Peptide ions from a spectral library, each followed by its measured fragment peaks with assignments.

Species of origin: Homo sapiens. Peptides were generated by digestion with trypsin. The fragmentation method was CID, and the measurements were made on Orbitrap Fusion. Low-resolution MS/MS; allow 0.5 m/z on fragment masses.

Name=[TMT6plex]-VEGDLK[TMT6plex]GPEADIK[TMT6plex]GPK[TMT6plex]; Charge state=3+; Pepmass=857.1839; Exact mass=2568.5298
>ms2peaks
501.0:564 <y5^2+>
530.4:120 <y3>
593.9:129 <y7^2+>
630.4:409 <b4>
647.5:361 <y12^3+>
683.5:117 <b9-H2O^2+>
692.6:156 <b9^2+>
705.0:124 <y14^3+>
785.6:647 <b11^2+>
804.8:383
805.6:256
809.5:106
836.2:129
839.6:135
842.3:235 <b12^2+>
844.9:107
873.0:239
887.7:138 <y4>
892.0:166
913.9:107 <y11^2+>
952.6:123
970.7:808 <y12^2+>
971.7:114
974.6:165
1000.8:380 <y5>
1001.8:125 <y5 iso1>
1020.7:366 <b13^2+>
1056.9:231 <y14^2+>
1100.8:111 <b6>
1121.3:213 <y15^2+>
1170.9:231
1186.8:111 <y7>
1198.3:164
1199.3:111
1206.5:718
1207.4:999
1208.4:445
1209.4:127
1237.3:119
1569.9:216 <b11>
P(correct): 0.99